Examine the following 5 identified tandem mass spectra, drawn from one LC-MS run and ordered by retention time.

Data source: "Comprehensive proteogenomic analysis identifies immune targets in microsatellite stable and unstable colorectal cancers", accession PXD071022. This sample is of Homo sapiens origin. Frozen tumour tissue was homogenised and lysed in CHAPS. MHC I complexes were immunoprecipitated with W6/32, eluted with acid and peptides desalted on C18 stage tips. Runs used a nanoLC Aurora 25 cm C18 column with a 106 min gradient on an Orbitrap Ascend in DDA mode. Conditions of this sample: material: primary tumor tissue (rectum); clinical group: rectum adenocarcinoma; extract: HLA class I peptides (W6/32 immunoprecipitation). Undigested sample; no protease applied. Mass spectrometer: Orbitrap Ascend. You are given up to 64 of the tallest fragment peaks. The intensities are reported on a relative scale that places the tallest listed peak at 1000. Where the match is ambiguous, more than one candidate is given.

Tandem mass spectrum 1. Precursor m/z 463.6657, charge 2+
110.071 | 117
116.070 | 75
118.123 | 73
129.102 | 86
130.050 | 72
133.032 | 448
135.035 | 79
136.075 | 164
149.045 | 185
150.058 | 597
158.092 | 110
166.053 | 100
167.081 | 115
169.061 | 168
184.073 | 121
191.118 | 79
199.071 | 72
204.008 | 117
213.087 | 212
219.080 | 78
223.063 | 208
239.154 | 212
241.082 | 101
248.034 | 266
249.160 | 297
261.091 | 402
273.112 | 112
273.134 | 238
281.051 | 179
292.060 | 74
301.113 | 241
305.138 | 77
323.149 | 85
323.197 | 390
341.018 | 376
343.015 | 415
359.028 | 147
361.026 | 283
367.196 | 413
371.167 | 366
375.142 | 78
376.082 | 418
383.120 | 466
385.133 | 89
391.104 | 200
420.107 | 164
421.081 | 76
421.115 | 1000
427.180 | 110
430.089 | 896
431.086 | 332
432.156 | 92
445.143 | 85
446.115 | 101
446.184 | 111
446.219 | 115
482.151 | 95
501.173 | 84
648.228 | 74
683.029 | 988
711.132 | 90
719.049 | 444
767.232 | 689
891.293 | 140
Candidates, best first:
#1 NADMSEEM: 90%
Molecular formula: C34H55N9O17S2 | Backbone bonds with an ion: 4 of 7 | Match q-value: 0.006 | Observed mass: 925.317 Da
Peak annotations: y1 150.058, b3 301.113, b4 432.156, b6 648.228, y2-H2O 261.091, b2-NH3 169.061, b5-H2O 501.173, a2 158.092

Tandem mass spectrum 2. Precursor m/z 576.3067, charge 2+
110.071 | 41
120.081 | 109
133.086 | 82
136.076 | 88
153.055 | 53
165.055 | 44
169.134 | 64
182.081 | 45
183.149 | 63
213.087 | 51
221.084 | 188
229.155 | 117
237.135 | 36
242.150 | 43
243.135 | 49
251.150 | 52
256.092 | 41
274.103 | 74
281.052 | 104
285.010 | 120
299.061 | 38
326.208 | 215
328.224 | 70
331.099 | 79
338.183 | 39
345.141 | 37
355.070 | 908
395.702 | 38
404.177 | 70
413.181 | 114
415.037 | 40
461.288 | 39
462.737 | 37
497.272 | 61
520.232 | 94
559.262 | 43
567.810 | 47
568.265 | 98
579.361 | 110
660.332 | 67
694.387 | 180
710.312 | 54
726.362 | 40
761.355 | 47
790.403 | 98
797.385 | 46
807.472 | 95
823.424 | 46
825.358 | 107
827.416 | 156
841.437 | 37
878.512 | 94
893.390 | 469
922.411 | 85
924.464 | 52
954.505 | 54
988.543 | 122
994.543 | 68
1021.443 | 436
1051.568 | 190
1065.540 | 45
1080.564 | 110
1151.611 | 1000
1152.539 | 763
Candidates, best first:
#1 ASDALDKIRY: 90%
Molecular formula: C50H82N14O17 | Backbone bonds with an ion: 8 of 9 | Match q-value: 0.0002 | Observed mass: 1150.599 Da
Peak annotations: y1 182.081, y2 338.183, y4 579.361, y5 694.387, y6 807.472, y7 878.512, y8++ 497.272, y9 1080.564, b3 274.103, b4 345.141, b3-H2O 256.092, precursor 1151.611, imm Y 136.076

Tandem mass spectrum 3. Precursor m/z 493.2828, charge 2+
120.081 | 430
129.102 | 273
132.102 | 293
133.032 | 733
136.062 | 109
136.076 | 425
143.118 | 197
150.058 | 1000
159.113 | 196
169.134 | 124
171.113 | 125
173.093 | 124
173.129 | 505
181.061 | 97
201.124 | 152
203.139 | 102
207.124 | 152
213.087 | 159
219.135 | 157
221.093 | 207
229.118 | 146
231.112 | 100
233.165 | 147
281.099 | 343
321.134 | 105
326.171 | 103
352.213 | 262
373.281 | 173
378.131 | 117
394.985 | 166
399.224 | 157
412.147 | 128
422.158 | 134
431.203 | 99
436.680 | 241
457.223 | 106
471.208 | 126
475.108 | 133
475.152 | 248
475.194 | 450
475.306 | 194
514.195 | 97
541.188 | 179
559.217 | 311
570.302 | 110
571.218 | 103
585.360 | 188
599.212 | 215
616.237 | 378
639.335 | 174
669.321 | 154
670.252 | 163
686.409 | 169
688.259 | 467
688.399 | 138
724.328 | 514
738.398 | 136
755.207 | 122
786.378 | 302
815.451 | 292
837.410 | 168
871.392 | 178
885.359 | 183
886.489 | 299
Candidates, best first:
#1 VAETPDIKL: 90%
Molecular formula: C44H76N10O15 | Backbone bonds with an ion: 6 of 8 | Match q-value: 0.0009 | Observed mass: 984.551 Da
Peak annotations: y1 132.102, y3 373.281, y5 585.360, y6 686.409, y7 815.451, y8 886.489, b2 171.113, y7-H2O++ 399.224, a2 143.118

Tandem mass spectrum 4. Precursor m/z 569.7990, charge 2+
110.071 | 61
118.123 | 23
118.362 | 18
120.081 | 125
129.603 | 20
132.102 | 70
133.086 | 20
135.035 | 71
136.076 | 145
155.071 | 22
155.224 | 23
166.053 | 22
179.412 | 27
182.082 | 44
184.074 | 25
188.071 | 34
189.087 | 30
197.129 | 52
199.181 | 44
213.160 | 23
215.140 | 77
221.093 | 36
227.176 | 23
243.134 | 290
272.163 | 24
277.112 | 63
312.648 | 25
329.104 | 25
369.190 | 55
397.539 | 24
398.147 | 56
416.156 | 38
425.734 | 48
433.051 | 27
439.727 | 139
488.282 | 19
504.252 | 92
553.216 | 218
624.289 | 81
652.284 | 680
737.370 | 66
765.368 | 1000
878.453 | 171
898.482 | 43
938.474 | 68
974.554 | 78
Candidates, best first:
#1 HYDHVLIEL: 99%
Molecular formula: C53H79N13O15 | Backbone bonds with an ion: 6 of 8 | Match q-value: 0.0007 | Observed mass: 1137.583 Da
Peak annotations: y1 132.102, b3 416.156, b4 553.216, b4++ 277.112, b5 652.284, b6 765.368, b7 878.453, b7++ 439.727, b8++ 504.252, y2-H2O 243.134, b3-H2O 398.147, a5 624.289, a6 737.370, internal-LI-CO 199.181, internal-VL 213.160, internal-LI 227.176, imm H 110.071, imm Y 136.076

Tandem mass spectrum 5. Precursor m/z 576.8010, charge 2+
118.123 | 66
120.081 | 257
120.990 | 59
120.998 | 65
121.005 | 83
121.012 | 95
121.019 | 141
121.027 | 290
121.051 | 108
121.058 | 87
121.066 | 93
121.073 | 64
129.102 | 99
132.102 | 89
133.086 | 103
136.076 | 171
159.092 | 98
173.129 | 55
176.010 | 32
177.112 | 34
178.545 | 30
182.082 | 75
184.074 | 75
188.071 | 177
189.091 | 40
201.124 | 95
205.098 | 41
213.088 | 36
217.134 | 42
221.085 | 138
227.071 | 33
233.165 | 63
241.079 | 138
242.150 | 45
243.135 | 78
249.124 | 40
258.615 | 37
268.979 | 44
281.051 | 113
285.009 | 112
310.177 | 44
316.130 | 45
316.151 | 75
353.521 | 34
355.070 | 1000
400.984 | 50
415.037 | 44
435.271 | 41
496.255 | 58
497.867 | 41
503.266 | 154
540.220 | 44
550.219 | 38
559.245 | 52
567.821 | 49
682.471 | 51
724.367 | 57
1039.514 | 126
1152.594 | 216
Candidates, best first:
#1 LSDLLDWKY: 90%
Molecular formula: C55H81N11O16 | Backbone bonds with an ion: 7 of 8 | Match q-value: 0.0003 | Observed mass: 1151.587 Da
Peak annotations: y1 182.082, y2 310.177, y3 496.255, y5 724.367, y8 1039.514, b2 201.124, b3 316.151, a2 173.129, precursor 1152.594, imm Y 136.076, imm W 159.092